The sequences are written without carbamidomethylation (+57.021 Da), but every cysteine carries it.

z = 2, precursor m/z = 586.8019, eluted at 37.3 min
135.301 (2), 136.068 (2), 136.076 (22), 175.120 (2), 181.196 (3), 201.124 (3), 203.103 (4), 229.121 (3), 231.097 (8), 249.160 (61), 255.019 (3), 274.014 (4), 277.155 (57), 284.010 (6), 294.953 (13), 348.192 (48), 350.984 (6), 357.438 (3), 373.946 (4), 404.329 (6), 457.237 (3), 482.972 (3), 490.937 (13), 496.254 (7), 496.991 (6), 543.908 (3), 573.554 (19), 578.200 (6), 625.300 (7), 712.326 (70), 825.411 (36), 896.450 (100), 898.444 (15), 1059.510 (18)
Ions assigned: 175.120 = y1 +R; 496.254 = y4 +SAY; 625.300 = y5 +E; 712.326 = y6 +S; 825.411 = y7 +I; 896.450 = y8 +A; 1059.510 = y9 +Y; 277.155 = b2 +IY; 348.192 = b3 +A; 249.160 = a2; 201.124 = internal IS; 136.076 = Y immonium
Putative peptide: IYAISESAYR
Confidence in the match: almost certain, 99%
Source protein: Myosin-10 (MYH10, P35580)
Position in protein: 154-163
Neutral mass: 1171.589 Da

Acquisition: In terms of species, the sample is from Homo sapiens. Fragment ions were generated by HCD.